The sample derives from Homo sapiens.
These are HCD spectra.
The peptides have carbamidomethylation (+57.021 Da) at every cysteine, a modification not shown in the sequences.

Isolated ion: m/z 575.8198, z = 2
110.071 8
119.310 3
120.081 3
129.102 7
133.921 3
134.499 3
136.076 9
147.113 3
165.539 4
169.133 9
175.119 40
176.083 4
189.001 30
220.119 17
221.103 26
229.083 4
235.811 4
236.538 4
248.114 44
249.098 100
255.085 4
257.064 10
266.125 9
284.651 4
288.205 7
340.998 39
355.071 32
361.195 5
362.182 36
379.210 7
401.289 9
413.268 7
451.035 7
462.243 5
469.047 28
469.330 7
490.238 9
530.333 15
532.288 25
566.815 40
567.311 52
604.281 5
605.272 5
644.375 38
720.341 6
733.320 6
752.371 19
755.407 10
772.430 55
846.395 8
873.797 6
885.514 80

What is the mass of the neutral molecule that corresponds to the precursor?
Mass (neutral) 1149.625 Da, computed as (m/z − 1.00728) × 2.

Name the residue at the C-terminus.
Arginine, written R.

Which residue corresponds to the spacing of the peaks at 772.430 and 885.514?
The spacing comes out at 113.084. That corresponds to leucine or isoleucine (L/I), residue mass 113.084.

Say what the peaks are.
- y1 +R, 175.12
- y2 +I, 288.21
- y3 +L, 401.29
- y4 +E, 530.33
- y5 +N, 644.38
- y6 +Q, 772.43
- y7 +L, 885.51
- b2 +QH, 266.13
- b3 +L, 379.21
- y6-NH3, 755.41
- b2-H2O, 248.11
- b2-NH3, 249.10
- b3-H2O, 361.20
- b3-NH3, 362.18
- b4-NH3, 490.24
- b5-NH3, 604.28
- b6-NH3, 733.32
- b7-NH3, 846.40
- p-H2O^2, 566.82
- p-NH3^2, 567.31
- Imm-H, 110.07

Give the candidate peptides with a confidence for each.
{"QHLQNELIR": "99%"}